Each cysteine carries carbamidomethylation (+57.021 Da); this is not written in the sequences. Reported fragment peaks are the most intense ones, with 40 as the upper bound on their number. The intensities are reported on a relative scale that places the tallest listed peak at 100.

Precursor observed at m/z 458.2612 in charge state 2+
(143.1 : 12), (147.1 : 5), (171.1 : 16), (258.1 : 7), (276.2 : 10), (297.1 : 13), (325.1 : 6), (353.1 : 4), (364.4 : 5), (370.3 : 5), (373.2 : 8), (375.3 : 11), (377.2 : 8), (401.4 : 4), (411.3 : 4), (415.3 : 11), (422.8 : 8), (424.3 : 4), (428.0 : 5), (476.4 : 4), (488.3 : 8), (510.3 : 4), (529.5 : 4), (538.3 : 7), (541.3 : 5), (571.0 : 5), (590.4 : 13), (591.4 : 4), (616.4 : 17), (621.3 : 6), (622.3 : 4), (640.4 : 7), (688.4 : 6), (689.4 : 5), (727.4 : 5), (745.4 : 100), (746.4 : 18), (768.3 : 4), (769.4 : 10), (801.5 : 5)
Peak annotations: 147.1 is y_1 +K | 276.2 is y_2 +E | 375.3 is y_3 +V | 488.3 is y_4 +L | 616.4 is y_5 +Q | 745.4 is y_6 +E | 373.2 is y_6++ | 422.8 is y_7++ +V | 171.1 is b_2 +AV | 541.3 is b_5 +EQL | 640.4 is b_6 +V | 769.4 is b_7 +E | 258.1 is y_2-H2O | 727.4 is y_6-H2O | 143.1 is a_2 | 746.4 is y_6 isotope
First choice: AVEQLVEK
Assignment confidence: firm, 99%
Modified residues: none
Formula: C40H70N10O14
Theoretical neutral mass: 914.5073 Da
Error: +0.6 ppm
Intensity explained: 64%
Bond coverage: 7 of 7
Source protein: Helicase/UvrB N-terminal domain-containing protein (mhp331, Q600X2)
Organism: Mesomycoplasma hyopneumoniae
Residues whose order the peaks leave open: none

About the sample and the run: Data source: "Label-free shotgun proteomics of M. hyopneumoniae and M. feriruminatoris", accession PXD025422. Species listed for the study: Mesomycoplasma hyopneumoniae 232 and Mycoplasma feriruminatoris. Conditions of this sample: strain: 232; material: cells; medium: Hayflick medium without glucose with 0.5% sodium pyruvate; time: 48 h growth. The proteins had been digested by trypsin. The measurements used LTQ Orbitrap Velos as the mass spectrometer and CID for fragmentation. Expect fragment mass errors of up to 0.5 m/z.